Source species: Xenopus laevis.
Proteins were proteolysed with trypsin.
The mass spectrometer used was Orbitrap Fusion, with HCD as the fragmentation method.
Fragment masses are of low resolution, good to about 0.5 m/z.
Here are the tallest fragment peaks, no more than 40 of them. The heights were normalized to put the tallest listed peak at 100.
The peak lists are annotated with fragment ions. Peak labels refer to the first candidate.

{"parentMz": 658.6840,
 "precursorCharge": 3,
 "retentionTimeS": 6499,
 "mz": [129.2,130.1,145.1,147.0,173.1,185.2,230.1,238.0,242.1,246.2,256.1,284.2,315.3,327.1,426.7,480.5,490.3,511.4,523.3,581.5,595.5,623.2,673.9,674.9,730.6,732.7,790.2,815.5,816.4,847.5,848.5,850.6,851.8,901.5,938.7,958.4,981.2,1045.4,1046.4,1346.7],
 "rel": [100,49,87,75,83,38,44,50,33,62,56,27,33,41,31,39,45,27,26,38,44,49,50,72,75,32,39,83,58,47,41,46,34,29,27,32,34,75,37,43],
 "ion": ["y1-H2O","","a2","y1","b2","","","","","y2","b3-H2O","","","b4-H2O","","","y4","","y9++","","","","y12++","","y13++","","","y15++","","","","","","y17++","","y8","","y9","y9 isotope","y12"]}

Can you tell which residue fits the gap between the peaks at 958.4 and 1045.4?
A gap of 87.0 fits serine (S), residue mass 87.0.

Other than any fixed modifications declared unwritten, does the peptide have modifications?
No, nothing to report.

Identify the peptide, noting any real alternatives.
ATTAGILSTLSHCIDLMVK - 99%

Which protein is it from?
Ceramide transfer protein (cert1.S, A0A8J0UB00), residues 250 to 268 (shared; other genes: 1).